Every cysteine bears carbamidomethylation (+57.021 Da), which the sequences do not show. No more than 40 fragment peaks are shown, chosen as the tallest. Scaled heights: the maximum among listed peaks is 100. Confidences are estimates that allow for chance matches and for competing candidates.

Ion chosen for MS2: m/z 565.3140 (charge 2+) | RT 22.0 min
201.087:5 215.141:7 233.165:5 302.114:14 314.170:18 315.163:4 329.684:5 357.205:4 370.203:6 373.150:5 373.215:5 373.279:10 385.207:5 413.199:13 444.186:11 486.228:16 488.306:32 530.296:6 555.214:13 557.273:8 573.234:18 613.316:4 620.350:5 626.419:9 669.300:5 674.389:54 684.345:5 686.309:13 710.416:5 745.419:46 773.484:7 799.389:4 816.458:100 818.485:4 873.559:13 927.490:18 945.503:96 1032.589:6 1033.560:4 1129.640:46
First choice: ALEAAWDILK
Confidence in the match: 0.99
Close rivals: none close
Mods: none | Monoisotopic mass: 1128.6179 Da | Explained intensity: 64% | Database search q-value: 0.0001 | Species: Akkermansia muciniphila | Observed mass: 1128.613 Da | Residues whose order the peaks leave open: A1-L2, I8-K10
Peaks accounted for:
816.46 y7
945.50 y8
674.39 y5
745.42 y6
488.31 y4
927.49 y8-H2O
314.17 b3
302.11 internal-WD
444.19 internal-AAWD
373.28 y3
385.21 b4
201.09 internal-EA
373.15 internal-AWD
373.22 y6^2+

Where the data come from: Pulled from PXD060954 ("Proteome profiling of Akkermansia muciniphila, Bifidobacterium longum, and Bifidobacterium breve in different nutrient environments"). Biological source: Akkermansia muciniphila ATCC BAA-835. Protein digestion was performed with trypsin. Spectrometer: timsTOF Pro.